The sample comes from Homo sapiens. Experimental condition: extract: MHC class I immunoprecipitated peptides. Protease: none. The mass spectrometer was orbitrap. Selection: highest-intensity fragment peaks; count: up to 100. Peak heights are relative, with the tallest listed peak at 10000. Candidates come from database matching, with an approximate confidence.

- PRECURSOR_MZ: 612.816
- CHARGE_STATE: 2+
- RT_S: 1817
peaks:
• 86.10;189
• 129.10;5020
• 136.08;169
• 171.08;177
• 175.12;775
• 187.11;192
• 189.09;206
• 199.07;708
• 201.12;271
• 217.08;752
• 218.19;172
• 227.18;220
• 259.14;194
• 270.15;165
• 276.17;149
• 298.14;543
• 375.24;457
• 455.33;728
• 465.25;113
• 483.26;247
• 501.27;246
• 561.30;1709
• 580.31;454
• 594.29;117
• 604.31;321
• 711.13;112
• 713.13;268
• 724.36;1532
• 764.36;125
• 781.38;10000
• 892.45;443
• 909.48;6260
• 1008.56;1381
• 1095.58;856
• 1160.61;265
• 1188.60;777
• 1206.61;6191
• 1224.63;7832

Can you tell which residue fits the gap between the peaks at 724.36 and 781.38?
They sit 57.02 apart, and that matches glycine (G) (residue mass 57.02).

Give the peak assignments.
175.12: y1 +R
276.17: y2 +T
375.24: y3 +V
561.30: y5 +GE
724.36: y6 +Y
781.38: y7 +G
909.48: y8 +K
1008.56: y9 +V
1095.58: y10 +S
217.08: b2 +ES
501.27: b5 +VKG
259.14: y2-17
764.36: y7-17
892.45: y8-17
199.07: b2-18
298.14: b3-18
483.26: b5-18
189.09: a2
604.31: prec-17^2
1224.63: prec
187.11: internal-SV
201.12: internal-VT
136.08: Y immonium

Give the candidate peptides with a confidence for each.
ESVKGYGEVTR
ID confidence: 99%
Next best: n/a

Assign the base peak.
At m/z 781.38 the ion is y7, which denotes the last 7 residues (GYGEVTR), charge 1+.

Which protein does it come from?
Mitochondrial import inner membrane translocase subunit Tim21 (TIMM21, Q9BVV7), residues 161 to 171.